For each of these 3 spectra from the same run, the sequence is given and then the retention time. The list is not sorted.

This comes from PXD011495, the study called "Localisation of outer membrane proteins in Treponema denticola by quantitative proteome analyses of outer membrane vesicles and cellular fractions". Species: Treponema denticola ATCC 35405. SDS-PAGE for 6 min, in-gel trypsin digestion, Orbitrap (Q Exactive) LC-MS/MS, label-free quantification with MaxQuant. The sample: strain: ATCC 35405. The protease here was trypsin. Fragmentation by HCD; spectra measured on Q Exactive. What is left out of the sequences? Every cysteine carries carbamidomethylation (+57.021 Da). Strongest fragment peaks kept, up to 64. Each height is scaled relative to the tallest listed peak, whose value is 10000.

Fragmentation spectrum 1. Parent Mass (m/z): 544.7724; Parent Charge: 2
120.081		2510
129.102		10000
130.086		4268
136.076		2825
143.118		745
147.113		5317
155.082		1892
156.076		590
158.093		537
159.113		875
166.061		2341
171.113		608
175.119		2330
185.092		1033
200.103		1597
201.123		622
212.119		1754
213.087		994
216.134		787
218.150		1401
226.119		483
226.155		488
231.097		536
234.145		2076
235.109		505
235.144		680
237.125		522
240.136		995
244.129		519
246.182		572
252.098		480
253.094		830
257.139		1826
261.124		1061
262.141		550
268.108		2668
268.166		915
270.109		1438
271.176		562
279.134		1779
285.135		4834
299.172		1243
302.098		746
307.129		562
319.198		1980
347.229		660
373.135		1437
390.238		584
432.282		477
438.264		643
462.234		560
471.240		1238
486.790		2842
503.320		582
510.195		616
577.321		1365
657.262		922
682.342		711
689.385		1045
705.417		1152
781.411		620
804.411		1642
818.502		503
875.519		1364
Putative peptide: FHN(deam)GEALTAK, very strong, 99%
Fragment matches: 147.11 y1 +K, 218.15 y2 +A, 319.20 y3 +T, 432.28 y4 +L, 503.32 y5 +A, 689.39 y7 +GE, 804.41 y8 +N(deam), 471.24 y9^2+ +H, 285.14 b2 +FH, 657.26 b6, 129.10 y1-H2O, 130.09 y1-NH3, 201.12 y2-NH3, 462.23 y9-H2O^2+, 257.14 a2, 302.10 int(N(deam)GE), 373.14 int(N(deam)GEA), 120.08 imm F
Elution time: 33.1 minutes

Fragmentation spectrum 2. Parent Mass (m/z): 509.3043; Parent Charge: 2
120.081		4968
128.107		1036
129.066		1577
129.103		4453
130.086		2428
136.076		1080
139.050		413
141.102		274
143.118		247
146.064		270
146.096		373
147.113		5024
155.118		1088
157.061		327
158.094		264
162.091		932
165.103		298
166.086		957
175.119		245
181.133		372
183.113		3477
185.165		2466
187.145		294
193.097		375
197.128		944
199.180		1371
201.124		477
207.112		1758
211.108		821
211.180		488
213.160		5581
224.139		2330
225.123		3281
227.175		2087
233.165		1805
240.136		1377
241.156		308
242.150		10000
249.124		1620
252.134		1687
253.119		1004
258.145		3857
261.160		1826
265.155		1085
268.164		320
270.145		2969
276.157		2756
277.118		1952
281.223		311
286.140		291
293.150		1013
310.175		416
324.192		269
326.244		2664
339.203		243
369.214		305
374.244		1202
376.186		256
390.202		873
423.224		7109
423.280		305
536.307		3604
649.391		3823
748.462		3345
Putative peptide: (ac)-NIVLLFEK, strong, 85%
Fragment matches: 147.11 y1 +K, 276.16 y2 +E, 423.22 y3 +F, 536.31 y4 +L, 649.39 y5 +L, 748.46 y6 +V, 157.06 b1 +(ac)-N, 270.15 b2 +I, 369.21 b3 +V, 129.10 y1-H2O, 130.09 y1-NH3, 258.15 y2-H2O, 252.13 b2-H2O, 253.12 b2-NH3, 129.07 a1, 242.15 a2, 185.17 int(IV-CO), 199.18 int(LL-CO), 213.16 int(IV), 227.18 int(LL), 233.17 int(LF-CO), 249.12 int(FE-CO), 261.16 int(LF), 277.12 int(FE), 326.24 int(IVL), 374.24 int(LLF), 390.20 int(LFE), 120.08 imm F
Elution time: 82.9 minutes

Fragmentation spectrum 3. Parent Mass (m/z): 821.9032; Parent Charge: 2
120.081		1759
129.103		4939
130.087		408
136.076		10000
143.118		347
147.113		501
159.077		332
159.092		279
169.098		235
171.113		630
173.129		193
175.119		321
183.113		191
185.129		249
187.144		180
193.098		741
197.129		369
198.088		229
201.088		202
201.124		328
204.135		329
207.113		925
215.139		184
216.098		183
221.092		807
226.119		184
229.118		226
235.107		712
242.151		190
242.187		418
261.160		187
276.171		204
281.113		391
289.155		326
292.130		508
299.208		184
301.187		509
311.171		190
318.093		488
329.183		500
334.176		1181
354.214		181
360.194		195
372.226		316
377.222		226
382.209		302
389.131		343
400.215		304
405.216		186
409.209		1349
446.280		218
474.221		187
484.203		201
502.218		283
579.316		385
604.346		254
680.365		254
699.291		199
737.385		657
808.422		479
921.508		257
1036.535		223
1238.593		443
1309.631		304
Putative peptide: LGYASDDLAGTGLKFD, very strong, 99%
Fragment matches: 281.11 y2 +FD, 409.21 y3 +K, 579.32 y5 +GL, 680.37 y6 +T, 737.39 y7 +G, 808.42 y8 +A, 921.51 y9 +L, 1036.54 y10 +D, 1238.59 y12 +SD, 1309.63 y13 +A, 171.11 b2 +LG, 334.18 b3 +Y, 405.22 b4 +A, 143.12 a2, 377.22 a4, 159.08 int(AS), 185.13 int(LA), 193.10 int(GY-CO), 198.09 int(GTG-H2O), 201.12 int(DL-CO), 207.11 int(YA-CO), 216.10 int(GTG), 221.09 int(GY), 229.12 int(DL), 235.11 int(YA), 242.15 int(LAG), 242.19 int(LK), 276.17 int(KF), 292.13 int(GYA), 299.21 int(GLK), 318.09 int(SDD), 329.18 int(GTGL), 389.13 int(ASDD), 446.28 int(GLKF), 120.08 imm F, 136.08 imm Y
Elution time: 75.4 minutes